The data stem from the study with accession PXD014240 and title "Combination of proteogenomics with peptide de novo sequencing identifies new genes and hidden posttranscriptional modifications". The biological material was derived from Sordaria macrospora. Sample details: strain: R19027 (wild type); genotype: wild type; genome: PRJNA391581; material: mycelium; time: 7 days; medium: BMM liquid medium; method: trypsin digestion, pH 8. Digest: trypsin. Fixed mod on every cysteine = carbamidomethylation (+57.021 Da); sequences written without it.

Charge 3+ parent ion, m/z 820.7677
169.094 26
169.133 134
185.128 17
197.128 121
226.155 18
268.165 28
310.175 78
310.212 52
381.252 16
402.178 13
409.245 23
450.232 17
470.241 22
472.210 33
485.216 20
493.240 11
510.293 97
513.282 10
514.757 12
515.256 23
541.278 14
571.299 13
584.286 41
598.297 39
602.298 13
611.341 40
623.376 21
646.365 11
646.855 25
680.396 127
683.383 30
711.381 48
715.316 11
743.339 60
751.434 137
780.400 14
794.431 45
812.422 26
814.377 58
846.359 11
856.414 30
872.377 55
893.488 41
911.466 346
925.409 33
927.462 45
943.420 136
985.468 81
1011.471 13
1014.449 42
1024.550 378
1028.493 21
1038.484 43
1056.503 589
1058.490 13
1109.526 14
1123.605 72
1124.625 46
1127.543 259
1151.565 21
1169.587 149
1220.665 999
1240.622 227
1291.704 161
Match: IPKECDLEAIAPVLCAGITVYK (confidence 0.99)
Modifications: only the fixed ones
Chemical formula: C110H182N26O33S2
Calculated monoisotopic mass: 2459.2804 Da
Precursor mass error: +0.4 ppm
Intensity explained: 78%
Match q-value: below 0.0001
Source protein: alcohol dehydrogenase (SMACR_02442, A0A8S8ZTK0)
Residues: 143-164
Neutral mass: 2459.281 Da
Order not shown by the fragments: I1-D6, Y21-K22
Labelled peaks: 169.13 [int(PV-CO)], 185.13 [int(AI)], 197.13 [int(PV)], 226.16 [int(PK)], 268.17 [int(APV)], 310.18 [y(2)], 310.21 [int(PVL)], 381.25 [int(IAPV)], 402.18 [int(LCAG)], 409.25 [y(3)], 470.24 [int(PVLC)], 493.24 [b(8)^2+], 510.29 [y(4)], 541.28 [int(PVLCA)], 598.30 [int(PVLCAG)], 623.38 [y(5)], 646.37 [y(12)^2+], 680.40 [y(6)], 743.34 [b(6)], 751.43 [y(7)], 794.43 [y(15)-NH3^2+], 856.41 [b(7)], 911.47 [y(8)], 985.47 [b(8)], 1024.55 [y(9)], 1038.48 [b(9)-H2O], 1056.50 [b(9)], 1123.61 [y(10)], 1151.57 [b(10)-H2O], 1169.59 [b(10)], 1220.67 [y(11)], 1240.62 [b(11)], 1291.70 [y(12)]